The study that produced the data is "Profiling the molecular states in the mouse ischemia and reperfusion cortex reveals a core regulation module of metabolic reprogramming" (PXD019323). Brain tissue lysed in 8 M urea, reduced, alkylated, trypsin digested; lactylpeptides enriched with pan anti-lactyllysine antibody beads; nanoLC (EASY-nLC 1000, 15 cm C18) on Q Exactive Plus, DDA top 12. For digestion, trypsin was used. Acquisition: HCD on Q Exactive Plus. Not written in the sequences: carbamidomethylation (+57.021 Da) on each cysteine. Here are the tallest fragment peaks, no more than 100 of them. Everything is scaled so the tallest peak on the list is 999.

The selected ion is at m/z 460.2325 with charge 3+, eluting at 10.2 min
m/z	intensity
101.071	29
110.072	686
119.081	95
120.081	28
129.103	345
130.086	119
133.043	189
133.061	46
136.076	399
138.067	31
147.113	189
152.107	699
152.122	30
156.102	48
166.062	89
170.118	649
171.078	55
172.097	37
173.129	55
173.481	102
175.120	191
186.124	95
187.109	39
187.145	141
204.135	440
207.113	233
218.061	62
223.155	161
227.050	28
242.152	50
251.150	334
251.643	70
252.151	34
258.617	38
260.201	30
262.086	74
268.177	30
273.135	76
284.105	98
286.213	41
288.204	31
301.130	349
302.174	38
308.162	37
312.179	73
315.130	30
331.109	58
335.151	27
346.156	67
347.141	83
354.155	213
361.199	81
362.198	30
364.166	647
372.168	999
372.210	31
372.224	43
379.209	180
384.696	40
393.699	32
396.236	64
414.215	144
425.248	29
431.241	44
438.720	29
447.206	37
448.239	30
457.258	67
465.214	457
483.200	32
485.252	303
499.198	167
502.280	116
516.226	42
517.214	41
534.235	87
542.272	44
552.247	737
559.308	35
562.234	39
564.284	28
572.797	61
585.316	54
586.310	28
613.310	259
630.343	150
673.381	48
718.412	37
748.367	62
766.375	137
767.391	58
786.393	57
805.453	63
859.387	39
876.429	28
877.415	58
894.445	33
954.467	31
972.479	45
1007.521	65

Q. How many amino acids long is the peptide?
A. The peptide has 11 residues.

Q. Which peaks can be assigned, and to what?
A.
147.113  y1 +K
204.135  y2 +G
364.166  y3 +C
465.214  y4 +T
552.247  y5 +S
766.375  y6 +K[+86.0368]
894.445  y7 +Q
1007.521  y8 +L
572.797  y9^2+ +H
372.168  b3 +AYH
485.252  b4 +L
613.310  b5 +Q
129.103  y1-18
130.086  y1-17
186.124  y2-18
187.109  y2-17
346.156  y3-18
347.141  y3-17
447.206  y4-18
534.235  y5-18
748.367  y6-18
876.429  y7-18
877.415  y7-17
438.720  y7-18^2+
564.284  y9-17^2+
354.155  b3-18
207.113  a2
457.258  a4
585.316  a5
218.061  internal CG
223.155  internal HL-28
242.152  internal LQ
251.150  internal HL
262.086  internal TC
273.135  internal YH-28
301.130  internal YH
302.174  internal K[+86.0368]S
379.209  internal HLQ
414.215  internal YHL
542.272  internal YHLQ
101.071  imm(Q)
110.072  imm(H)
133.043  imm(C(cam))
136.076  imm(Y)

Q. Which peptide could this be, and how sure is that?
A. AYHLQK[+86.0368]STCGK
Reliability: 90%